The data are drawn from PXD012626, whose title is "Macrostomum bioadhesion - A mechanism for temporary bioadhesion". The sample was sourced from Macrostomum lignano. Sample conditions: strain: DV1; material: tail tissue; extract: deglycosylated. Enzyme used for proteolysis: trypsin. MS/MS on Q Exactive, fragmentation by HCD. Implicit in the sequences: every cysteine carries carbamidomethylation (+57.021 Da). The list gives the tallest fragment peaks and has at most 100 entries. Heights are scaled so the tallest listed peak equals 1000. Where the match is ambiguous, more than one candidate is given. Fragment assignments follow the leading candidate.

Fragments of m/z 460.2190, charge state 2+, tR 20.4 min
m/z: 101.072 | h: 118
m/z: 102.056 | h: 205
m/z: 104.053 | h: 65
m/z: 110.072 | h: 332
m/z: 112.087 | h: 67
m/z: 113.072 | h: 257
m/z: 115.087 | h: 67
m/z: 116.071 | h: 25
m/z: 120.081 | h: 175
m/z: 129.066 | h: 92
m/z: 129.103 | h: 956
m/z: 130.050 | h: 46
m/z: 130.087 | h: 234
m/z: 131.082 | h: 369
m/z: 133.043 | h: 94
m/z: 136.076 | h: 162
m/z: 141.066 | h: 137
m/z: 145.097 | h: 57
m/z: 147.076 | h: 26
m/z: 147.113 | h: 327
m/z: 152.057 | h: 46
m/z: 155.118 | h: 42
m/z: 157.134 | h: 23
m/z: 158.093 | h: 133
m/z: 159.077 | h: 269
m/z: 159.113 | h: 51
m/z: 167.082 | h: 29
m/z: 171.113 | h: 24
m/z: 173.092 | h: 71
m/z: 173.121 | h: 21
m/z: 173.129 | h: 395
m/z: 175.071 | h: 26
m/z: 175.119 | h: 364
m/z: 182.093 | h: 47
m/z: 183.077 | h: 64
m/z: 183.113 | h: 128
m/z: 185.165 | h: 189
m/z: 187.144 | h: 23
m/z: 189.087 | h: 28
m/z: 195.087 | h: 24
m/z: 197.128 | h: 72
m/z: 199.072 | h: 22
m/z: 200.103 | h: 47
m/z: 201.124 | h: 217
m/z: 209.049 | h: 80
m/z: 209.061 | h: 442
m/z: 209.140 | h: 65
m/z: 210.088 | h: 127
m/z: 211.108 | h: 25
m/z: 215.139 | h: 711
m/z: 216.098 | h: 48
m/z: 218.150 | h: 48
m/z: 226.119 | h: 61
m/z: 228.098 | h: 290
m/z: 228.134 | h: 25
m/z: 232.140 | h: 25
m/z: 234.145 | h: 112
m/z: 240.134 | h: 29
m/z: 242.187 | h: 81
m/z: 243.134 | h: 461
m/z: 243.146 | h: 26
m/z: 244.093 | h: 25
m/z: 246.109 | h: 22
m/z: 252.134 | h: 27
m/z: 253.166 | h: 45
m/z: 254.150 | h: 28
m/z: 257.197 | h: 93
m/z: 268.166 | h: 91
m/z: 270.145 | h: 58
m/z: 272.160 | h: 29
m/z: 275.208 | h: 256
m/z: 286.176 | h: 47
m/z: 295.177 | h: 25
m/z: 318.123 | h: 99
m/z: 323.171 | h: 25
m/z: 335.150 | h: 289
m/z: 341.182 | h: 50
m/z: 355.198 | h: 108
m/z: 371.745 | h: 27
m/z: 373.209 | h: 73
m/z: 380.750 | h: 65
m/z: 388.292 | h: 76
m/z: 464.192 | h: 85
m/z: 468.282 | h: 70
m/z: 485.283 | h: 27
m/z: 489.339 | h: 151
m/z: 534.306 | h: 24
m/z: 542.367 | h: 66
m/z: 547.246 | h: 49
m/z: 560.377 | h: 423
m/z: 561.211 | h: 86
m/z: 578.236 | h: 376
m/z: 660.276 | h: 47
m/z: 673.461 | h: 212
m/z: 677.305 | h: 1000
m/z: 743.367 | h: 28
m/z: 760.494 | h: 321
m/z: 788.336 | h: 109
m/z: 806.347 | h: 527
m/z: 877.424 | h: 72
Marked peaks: 677.31 y5, 215.14 a2, 806.35 y6, 243.13 b2, 578.24 y4, 175.12 y1, 335.15 y2, 102.06 imm(E), 158.09 y1-NH3, 788.34 y6-H2O, 318.12 y2-NH3, 133.04 imm(C(cam)), 561.21 y4-NH3, 464.19 y3, 112.09 imm(R-NH3), 660.28 y5-NH3
Likeliest peptide: IEVNECR
Posterior probability: 0.99
Other contenders: none
PTMs: only the fixed ones | Calculated mass: 918.4229 Da | Mass error: +0.6 ppm | Intensity explained: 33% | Bonds covered: 6 of 6 | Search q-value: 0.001 | Observed mass: 918.423 Da
Further peaks fit a co-eluting peptide: GTSLATIKK, 2+, precursor 459.79. Ions: 147.11 y1, 159.08 b2, 246.11 b3, 275.21 y2, 388.29 y3, 489.34 y4, 560.38 y5, 673.46 y6, 760.49 y7